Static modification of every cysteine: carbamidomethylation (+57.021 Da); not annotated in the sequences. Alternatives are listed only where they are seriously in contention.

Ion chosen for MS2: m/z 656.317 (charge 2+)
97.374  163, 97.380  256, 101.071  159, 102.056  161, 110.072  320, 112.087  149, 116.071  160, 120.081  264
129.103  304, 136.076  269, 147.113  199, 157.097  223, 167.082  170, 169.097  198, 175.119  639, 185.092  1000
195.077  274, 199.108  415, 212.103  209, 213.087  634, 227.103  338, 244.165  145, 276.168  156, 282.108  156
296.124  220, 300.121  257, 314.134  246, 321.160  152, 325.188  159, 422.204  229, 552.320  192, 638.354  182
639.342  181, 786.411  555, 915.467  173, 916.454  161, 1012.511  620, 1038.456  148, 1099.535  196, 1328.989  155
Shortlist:
- DPSPESFIYTR | very high
Backbone bonds with an ion: 7 of 10
Protein: EF-hand domain-containing protein (CHLRE_10g466650v5, A8I1S7)
Protein positions: 44-54
Species: Chlamydomonas reinhardtii
Residues the ladder does not order: D1-P2, S6-F7, I8-Y9
Explained peaks: immonium E 102.056, immonium R-NH3 112.087, immonium F 120.081, immonium Y 136.076, y1+ 175.119, a2+ 185.092, b2-H2O+ 195.077, internal PE-CO 199.108, b2+ 213.087, internal PE 227.103, y2+ 276.168, b3-H2O+ 282.108, internal SPE-H2O 296.124, b3+ 300.121, internal SPE 314.134, y3-NH3+ 422.204, y4+ 552.320, y6+ 786.411, y7+ 915.467, y8+ 1012.511, y9+ 1099.535

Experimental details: Material from Chlamydomonas reinhardtii was analysed. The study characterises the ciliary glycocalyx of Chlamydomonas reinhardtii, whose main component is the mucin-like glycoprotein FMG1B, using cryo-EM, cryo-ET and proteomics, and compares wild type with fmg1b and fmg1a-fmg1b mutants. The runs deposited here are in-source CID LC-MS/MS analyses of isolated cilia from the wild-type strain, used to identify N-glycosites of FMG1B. Sample details: strain: M32; genotype: wild type; material: isolated cilia. Enzymatic digestion was performed using trypsin. Instrument: Q Exactive HF (fragmentation by HCD).